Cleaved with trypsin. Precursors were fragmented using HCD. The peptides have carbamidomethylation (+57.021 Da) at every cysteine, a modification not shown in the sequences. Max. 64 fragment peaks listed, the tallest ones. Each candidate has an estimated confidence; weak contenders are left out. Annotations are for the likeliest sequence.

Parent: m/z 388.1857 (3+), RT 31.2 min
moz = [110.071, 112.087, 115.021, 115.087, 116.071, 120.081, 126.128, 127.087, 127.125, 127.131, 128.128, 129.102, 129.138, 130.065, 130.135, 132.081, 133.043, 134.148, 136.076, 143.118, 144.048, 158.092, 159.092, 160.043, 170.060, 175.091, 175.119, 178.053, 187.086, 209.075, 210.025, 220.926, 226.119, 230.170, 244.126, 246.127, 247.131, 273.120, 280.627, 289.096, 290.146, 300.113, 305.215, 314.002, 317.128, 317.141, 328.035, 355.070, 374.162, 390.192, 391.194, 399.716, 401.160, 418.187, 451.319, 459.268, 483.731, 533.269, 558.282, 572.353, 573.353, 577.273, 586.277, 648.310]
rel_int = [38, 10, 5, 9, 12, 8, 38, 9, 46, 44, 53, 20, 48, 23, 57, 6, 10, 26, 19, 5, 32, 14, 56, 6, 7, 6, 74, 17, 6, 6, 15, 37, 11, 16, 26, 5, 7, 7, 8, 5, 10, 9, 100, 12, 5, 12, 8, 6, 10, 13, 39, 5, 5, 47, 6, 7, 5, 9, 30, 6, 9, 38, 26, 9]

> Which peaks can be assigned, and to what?
y(1): 175.119
y(2): 290.146
y(3): 391.194
y(4): 577.273
y(5): 648.310
b(2): 317.141
b(3): 418.187
b(5): 586.277
y(1)-NH3: 158.092
y(2)-NH3: 273.120
y(4)-NH3++: 280.627
b(2)-NH3: 300.113
b(3)-NH3: 401.160
a(1): 133.043
a(3): 390.192
a(5): 558.282
Imm-R-NH3: 112.087
Imm-W: 159.092

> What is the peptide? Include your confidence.
CRTPAWTDR [0.99]

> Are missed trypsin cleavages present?
The count is 1, after R2.

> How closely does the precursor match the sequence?
Theory gives m/z 388.1856; the error is then +0.3 ppm.

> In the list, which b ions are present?
b2, b3 and b5.